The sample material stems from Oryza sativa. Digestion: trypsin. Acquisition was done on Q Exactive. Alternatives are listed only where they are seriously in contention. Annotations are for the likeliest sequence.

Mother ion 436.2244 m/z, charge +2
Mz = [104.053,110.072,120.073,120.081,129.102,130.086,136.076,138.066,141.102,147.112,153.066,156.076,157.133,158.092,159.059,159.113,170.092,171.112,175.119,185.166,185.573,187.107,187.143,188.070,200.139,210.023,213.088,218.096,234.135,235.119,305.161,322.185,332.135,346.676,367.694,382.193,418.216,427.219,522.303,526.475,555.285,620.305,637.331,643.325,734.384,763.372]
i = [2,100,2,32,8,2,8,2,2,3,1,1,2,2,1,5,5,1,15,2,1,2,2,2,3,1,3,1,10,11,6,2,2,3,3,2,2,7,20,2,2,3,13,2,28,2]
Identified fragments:
175.119: y1+
322.185: y2+
522.303: y4+
637.331: y5+
734.384: y6+
367.694: y6++
235.119: b2+
158.092: y1-NH3+
305.161: y2-NH3+
620.305: y5-NH3+
332.135: b3-H2O+
427.219: precursor-H2O++
213.088: internal PD
110.072: imm(H)
120.081: imm(F)
ID: HPDSIFR
Match probability: 99%
Next best: none found
Molecular formula: C39H58N12O11
Theoretical neutral mass: 870.4348 Da
Matched intensity: 74%
Bonds covered: 5 of 6
Protein: methionine S-methyltransferase (Os05g0105000, Q65XI9)
Protein positions: 112-118
Species: Oryza sativa